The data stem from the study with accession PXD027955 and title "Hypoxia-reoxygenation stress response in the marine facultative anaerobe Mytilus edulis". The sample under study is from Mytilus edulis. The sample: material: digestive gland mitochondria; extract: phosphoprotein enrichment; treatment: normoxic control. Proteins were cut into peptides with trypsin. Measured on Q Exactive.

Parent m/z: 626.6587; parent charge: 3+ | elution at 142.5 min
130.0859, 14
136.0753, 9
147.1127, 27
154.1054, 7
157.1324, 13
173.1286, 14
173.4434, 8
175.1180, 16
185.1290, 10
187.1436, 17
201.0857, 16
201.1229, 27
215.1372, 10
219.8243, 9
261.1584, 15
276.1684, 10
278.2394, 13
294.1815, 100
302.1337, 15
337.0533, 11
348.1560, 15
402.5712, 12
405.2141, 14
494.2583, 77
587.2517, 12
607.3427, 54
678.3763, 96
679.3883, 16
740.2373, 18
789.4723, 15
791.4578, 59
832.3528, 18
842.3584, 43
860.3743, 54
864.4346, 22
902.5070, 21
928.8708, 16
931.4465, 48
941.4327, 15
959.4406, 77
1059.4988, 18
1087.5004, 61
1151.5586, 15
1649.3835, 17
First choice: DGTDLRDSVQLALAEFK (99%)
Molecular formula: C81H132N22O29 | Matched intensity: 73% | Backbone bonds with an ion: 8 of 16 | Protein match: Phosphoinositide phospholipase C (MEDL_67255, A0A8S3VD46) | Location: 656-672 | Organism: Mytilus edulis | Neutral mass: 1876.954 Da | Residues whose order the peaks leave open: D1-S8, A14-E15
Ion assignments: y1 +K at 147.1127, y2 +F at 294.1815, y4 +AE at 494.2583, y5 +L at 607.3427, y6 +A at 678.3763, y7 +L at 791.4578, b8 at 860.3743, b9 +V at 959.4406, b10 +Q at 1087.5004, y1-NH3 at 130.0859, y2-H2O at 276.1684, y3-H2O at 405.2141, y8-NH3 at 902.5070, b8-H2O at 842.3584, b9-H2O at 941.4327, a9 at 931.4465, a10 at 1059.4988, int(LA-CO) at 157.1324, int(LA) at 185.1290, int(AE) at 201.0857, int(DSV) at 302.1337, int(AEF) at 348.1560